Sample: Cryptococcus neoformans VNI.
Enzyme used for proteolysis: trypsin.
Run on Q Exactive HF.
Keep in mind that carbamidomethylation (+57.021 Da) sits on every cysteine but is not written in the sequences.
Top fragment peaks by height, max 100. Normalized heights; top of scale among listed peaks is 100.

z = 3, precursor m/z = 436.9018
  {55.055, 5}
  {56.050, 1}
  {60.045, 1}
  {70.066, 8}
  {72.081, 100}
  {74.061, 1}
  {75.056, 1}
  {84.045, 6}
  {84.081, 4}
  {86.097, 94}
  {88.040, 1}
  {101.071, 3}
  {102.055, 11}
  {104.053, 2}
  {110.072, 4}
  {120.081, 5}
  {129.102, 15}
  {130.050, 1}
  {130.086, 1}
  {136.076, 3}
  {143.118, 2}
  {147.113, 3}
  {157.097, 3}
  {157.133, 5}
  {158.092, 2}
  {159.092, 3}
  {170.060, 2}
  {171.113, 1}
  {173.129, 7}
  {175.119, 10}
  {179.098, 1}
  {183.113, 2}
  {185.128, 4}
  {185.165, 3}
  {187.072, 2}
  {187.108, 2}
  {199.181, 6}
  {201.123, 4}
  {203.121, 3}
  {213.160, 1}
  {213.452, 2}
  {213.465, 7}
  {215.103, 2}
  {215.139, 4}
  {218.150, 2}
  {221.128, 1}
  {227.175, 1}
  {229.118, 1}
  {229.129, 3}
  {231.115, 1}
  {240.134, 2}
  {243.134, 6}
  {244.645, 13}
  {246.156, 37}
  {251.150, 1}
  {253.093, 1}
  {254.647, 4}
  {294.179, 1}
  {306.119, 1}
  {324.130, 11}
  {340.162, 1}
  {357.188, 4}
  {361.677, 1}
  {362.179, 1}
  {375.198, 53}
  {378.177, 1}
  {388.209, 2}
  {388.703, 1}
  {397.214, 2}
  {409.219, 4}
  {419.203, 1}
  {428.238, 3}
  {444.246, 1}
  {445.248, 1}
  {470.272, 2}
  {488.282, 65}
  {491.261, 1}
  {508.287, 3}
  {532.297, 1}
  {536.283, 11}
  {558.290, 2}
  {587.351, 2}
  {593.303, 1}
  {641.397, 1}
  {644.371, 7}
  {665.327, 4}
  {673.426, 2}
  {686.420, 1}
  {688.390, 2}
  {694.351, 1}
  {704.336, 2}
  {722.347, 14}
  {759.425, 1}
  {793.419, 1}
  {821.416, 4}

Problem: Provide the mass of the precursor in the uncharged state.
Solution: M = (m/z − 1.00728) × 3 = 1307.684 Da.

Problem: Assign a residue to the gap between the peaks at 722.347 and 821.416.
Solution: Here the gap is 99.069, a match for valine (V) with its residue mass of 99.068.

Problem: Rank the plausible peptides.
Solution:
#1 ADHLVEGVLEAR (secure)

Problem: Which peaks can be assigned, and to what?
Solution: [(175.119, "y1"), (246.156, "y2"), (375.198, "y3"), (488.282, "y4"), (244.645, "y4(2+)"), (587.351, "y5"), (294.179, "y5(2+)"), (644.371, "y6"), (187.072, "b2"), (324.130, "b3"), (536.283, "b5"), (665.327, "b6"), (722.347, "b7"), (361.677, "b7(2+)"), (821.416, "b8"), (158.092, "y1-17"), (229.129, "y2-17"), (357.188, "y3-18"), (179.098, "y3-18(2+)"), (470.272, "y4-18"), (306.119, "b3-18"), (419.203, "b4-18"), (704.336, "b7-18"), (508.287, "a5"), (694.351, "a7"), (793.419, "a8"), (129.102, "internal GV-28"), (157.097, "internal GV"), (185.165, "internal LV-28"), (201.123, "internal VE-28"), (213.160, "internal LV"), (215.139, "internal LE-28"), (229.118, "internal VE"), (243.134, "internal LE"), (251.150, "internal HL"), (253.093, "internal DH"), (72.081, "imm(V)"), (84.045, "imm(E-18)"), (86.097, "imm(L/I)"), (88.040, "imm(D)"), (102.055, "imm(E)"), (110.072, "imm(H)")]

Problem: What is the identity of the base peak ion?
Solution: Ion imm(V) is the peak at m/z 72.081: the immonium ion of valine.

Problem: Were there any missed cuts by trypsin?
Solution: No, none.

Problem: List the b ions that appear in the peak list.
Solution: b2, b3, b5, b6, b7 and b8.